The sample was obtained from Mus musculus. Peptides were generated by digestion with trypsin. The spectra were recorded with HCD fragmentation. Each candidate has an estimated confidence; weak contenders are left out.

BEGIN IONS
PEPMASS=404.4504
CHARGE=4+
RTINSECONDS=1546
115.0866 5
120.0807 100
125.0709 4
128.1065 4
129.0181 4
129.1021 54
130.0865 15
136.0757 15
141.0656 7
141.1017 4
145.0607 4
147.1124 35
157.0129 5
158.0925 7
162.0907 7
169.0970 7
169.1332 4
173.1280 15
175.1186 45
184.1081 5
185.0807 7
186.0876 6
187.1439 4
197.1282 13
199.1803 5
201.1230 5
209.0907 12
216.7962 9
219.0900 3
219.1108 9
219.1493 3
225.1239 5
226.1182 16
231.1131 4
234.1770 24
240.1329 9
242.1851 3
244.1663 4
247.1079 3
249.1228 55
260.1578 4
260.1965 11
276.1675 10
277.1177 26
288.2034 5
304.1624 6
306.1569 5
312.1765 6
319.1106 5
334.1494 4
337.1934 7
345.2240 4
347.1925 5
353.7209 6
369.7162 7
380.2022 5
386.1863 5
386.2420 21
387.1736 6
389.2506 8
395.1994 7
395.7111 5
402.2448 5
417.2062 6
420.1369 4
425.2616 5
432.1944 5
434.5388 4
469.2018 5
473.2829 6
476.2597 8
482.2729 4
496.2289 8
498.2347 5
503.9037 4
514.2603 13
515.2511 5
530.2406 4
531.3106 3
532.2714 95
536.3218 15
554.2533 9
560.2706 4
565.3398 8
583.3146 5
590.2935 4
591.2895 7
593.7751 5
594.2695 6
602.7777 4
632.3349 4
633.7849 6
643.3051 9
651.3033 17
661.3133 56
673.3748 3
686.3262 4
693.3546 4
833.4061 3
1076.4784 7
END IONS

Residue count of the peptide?
A total of 13 residues.

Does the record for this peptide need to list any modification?
Yes, carbamidomethylation on C8.

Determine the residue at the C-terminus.
Arginine, i.e. R.

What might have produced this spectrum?
ANKPQQDC(cam)HFTIR
Probability correct: 99%
Could also be: none close

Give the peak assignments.
120.0807: immonium F, 175.1186: y1, 651.3033: y10(2+), 536.3218: y4, 389.2506: y3, 337.1934: y5(2+), 158.0925: a2, 1076.4784: y8, 594.2695: y9-NH3(2+), 186.0876: b2, 417.2062: y6(2+), 288.2034: y2, 515.2511: y12(3+), 469.2018: int(PQQD), 593.7751: y9-H2O(2+), 530.2406: y8-NH3(2+), 602.7777: y9(2+), 482.2729: int(KPQQ), 434.5388: y10(3+), 833.4061: y6, 673.3748: y5